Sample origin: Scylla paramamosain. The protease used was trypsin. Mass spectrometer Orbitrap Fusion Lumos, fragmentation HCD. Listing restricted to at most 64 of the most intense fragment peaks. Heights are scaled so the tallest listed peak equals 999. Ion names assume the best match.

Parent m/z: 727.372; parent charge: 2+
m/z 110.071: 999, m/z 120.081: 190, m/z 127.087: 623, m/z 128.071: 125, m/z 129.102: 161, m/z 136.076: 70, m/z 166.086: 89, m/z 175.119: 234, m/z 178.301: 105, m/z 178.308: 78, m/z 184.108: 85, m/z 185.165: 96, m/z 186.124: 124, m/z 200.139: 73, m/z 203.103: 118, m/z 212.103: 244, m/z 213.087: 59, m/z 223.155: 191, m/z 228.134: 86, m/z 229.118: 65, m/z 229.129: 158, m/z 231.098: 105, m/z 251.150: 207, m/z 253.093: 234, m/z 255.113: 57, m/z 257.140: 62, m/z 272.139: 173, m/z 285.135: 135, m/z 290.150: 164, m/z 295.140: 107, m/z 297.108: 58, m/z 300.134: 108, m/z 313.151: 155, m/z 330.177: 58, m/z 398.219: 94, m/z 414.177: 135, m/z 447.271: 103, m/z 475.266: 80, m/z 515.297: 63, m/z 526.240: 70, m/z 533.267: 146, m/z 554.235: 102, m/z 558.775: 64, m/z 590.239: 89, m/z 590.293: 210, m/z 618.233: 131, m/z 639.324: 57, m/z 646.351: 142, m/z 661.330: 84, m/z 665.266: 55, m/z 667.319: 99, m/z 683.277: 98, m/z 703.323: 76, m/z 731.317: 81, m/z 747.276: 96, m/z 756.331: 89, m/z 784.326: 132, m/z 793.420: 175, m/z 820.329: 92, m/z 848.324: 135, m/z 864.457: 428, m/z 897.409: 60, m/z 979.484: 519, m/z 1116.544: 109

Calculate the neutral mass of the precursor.
The value is 1452.729 Da, the product of (m/z − 1.00728) and 2.

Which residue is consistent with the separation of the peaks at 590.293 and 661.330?
The spacing of 71.037 matches alanine (A), whose residue mass is 71.037.

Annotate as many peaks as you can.
- 175.12: y1+ +R
- 533.27: y5+
- 646.35: y6+ +I
- 793.42: y7+ +F
- 864.46: y8+ +A
- 979.48: y9+ +D
- 1116.54: y10+ +H
- 558.78: y10++
- 475.27: b4+
- 590.29: b5+ +D
- 661.33: b6+ +A
- 447.27: a4+
- 110.07: immonium H
- 120.08: immonium F

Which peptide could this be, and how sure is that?
[-17.0265]-QLIHDAFISAAER
Match confidence: confident
Other candidates: nothing close

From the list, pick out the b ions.
b4, b5 and b6.

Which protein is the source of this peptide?
Proteasome subunit beta (O3P69_014914, A0AAW0TZX2), residues 176 to 188.

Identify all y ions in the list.
y1, y5, y6, y7, y8, y9 and y10.